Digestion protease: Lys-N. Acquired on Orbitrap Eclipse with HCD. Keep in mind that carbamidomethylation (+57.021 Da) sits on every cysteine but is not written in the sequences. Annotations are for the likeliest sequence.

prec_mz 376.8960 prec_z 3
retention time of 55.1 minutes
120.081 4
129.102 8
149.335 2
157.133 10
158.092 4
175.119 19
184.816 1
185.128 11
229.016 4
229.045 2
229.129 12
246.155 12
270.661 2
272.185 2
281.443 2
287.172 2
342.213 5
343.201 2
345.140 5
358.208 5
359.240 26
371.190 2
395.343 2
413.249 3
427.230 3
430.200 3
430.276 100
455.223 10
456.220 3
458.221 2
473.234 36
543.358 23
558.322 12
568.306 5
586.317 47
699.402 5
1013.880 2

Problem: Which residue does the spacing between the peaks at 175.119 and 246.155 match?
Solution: Observed 71.036, residue mass 71.037, matched to alanine (A).

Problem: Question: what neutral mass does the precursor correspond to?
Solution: 1127.666 Da, which is the difference m/z − 1.00728 multiplied by 3.

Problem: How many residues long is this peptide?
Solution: 11 residues long.

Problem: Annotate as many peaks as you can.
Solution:
- 157.13: internal IA-CO
- 158.09: y1-NH3
- 175.12: y1
- 185.13: internal IA
- 229.13: y2-NH3
- 246.16: y2
- 272.19: y5++
- 287.17: b3
- 342.21: y3-NH3
- 345.14: internal SAAD
- 358.21: b4
- 359.24: y3
- 371.19: internal AADI
- 413.25: y4-NH3
- 430.28: y4
- 455.22: b5-H2O
- 473.23: b5
- 543.36: y5
- 558.32: a6
- 568.31: b6-H2O
- 586.32: b6
- 699.40: b7

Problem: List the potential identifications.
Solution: KSAADIIALAR
Conf.: very high, 99%

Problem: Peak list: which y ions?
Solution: y1, y2, y3, y4 and y5.

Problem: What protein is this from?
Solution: Dihydropyrimidinase-related protein 1 (CRMP1, Q14194), residues 258 to 268.